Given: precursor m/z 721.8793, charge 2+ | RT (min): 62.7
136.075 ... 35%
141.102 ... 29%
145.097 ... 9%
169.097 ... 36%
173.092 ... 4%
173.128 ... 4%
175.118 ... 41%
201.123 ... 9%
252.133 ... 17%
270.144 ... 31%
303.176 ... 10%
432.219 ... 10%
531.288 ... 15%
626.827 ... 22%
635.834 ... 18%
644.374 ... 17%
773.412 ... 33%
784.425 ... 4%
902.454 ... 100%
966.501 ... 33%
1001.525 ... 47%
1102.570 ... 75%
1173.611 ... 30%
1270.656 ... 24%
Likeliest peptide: TAPATVEELVEAGR
Probability: 99%
Formula: C61H103N17O23
Theoretical neutral mass: 1441.7413 Da
Precursor mass error: +1.9 ppm
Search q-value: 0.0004
Peak assignments:
y8	902.454
y10	1102.570
y9	1001.525
y1	175.118
internal AP	169.097
y7	773.412
b3	270.144
y11	1173.611
internal AP-28	141.102
y12	1270.656
y12-18(2+)	626.827
y12(2+)	635.834
y6	644.374
b3-18	252.133
y5	531.288
y4	432.219
y3	303.176
a2	145.097
internal TV	201.123
b2	173.092
internal TV-28	173.128

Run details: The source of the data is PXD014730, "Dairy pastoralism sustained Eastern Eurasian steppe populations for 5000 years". Sample conditions: organism: Homo sapiens (ancient); material: dental calculus; extract: demineralized, SP3 protein extraction. Enzyme used for proteolysis: trypsin. Instrument = Q Exactive.